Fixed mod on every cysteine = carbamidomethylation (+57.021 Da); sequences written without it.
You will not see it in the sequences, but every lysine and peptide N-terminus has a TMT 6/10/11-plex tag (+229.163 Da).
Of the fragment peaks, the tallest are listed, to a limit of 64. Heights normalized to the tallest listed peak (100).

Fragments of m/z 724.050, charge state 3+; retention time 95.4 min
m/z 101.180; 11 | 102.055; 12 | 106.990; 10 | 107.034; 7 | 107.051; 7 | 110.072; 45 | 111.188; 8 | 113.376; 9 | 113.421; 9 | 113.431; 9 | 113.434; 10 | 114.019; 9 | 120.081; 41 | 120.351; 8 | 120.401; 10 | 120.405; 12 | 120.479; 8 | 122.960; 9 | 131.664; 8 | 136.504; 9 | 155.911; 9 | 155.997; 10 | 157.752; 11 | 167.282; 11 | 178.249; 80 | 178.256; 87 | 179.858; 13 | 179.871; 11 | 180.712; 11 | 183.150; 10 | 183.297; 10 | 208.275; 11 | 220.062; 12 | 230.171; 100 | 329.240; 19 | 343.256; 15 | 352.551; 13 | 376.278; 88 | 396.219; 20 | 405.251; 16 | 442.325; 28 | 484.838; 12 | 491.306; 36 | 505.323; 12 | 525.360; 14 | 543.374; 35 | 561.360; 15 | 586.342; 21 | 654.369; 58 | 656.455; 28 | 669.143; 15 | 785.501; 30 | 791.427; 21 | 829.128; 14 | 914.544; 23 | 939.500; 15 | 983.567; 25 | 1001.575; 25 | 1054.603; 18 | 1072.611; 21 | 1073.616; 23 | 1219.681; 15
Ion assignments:
230.171 whole tag
376.278 y1
654.369 y3
110.072 imm(H)
120.081 imm(F)
491.306 y2
543.374 b3
785.501 b5
656.455 b4
442.325 b2
983.567 b7-H2O
1001.575 b7
914.544 b6
1073.616 b8 isotope
1072.611 b8
791.427 y4
396.219 y4(2+)
329.240 b1
1054.603 b8-H2O
1219.681 b9
525.360 b3-H2O
102.055 imm(E)
First choice: VLTLEESAFCHYDK
P(correct): 0.99
Mods: only the fixed ones
Formula: C92[13C]8H154N20[15N]2O29S
Calculated mass: 2169.1182 Da
Matched intensity: 55%
Bonds covered: 13 of 13
Source protein: Formylmethanofuran dehydrogenase subunit E region (Dhaf_2992, B8FYU2)
Organism: Desulfitobacterium hafniense
Neutral mass: 2169.128 Da
Termini: one end was not made by the enzyme

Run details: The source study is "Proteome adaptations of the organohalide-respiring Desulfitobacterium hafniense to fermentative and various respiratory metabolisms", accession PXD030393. The origin of the sample is Desulfitobacterium hafniense DCB-2. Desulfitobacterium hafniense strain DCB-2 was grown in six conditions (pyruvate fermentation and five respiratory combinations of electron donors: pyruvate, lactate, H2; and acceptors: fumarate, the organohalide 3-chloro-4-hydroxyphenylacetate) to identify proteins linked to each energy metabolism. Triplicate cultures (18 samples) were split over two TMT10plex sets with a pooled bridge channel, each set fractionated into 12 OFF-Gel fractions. Conditions of this sample: strain: DCB-2; material: cells; extract: OFF-Gel peptide fraction; fraction: 03. The digest was prepared with trypsin. The instrument in this experiment was Orbitrap Fusion Lumos; ions were fragmented by HCD.